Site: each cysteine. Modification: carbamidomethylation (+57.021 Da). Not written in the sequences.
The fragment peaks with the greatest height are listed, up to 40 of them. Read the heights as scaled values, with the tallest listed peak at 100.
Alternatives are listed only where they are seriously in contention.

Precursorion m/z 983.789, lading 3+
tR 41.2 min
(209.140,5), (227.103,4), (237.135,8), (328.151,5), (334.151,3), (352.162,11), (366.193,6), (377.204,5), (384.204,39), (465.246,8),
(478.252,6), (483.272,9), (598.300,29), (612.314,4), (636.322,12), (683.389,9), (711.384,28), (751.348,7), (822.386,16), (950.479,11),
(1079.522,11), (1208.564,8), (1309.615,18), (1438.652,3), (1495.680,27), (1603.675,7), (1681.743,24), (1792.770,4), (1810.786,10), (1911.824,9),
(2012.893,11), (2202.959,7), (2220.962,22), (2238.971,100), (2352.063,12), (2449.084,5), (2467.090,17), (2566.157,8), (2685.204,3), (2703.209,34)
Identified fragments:
m/z 377.204: y3
m/z 478.252: y4
m/z 636.322: y6
m/z 751.348: y7
m/z 822.386: y8
m/z 950.479: y9
m/z 1079.522: y10
m/z 1208.564: y11
m/z 1309.615: y12
m/z 1438.652: y13
m/z 1495.680: y14
m/z 1681.743: y16
m/z 1810.786: y17
m/z 1911.824: y18
m/z 2012.893: y19
m/z 2238.971: y21
m/z 2352.063: y22
m/z 2467.090: y23
m/z 2566.157: y24
m/z 2703.209: y25
m/z 384.204: b3
m/z 483.272: b4
m/z 598.300: b5
m/z 711.384: b6
m/z 1792.770: y17-H2O
m/z 2220.962: y21-H2O
m/z 2449.084: y23-H2O
m/z 2685.204: y25-H2O
m/z 366.193: b3-H2O
m/z 683.389: a6
m/z 209.140: internal-VH-CO
m/z 227.103: internal-PE
m/z 237.135: internal-VH
m/z 328.151: internal-PET
m/z 352.162: internal-HVD
m/z 465.246: internal-HVDI
Proposed sequence: FVHVDIPETTEGEGETEEKADSATTEK [99%]
Modifications: none
Chemical formula: C124H193N31O52
Explained intensity: 96%
Protein match: Large ribosomal subunit protein bL25 (rplY, A0A0B7GS07)
Order not fixed by the main ion series: F1-V2, P7-E8, G12-E13, S22-A23, T25-K27

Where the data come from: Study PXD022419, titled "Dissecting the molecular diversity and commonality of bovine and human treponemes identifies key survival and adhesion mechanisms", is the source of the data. Experimental condition: organism: Treponema phagedenis; material: cell pellet. The digestion used trypsin. Spectrometer: Q Exactive.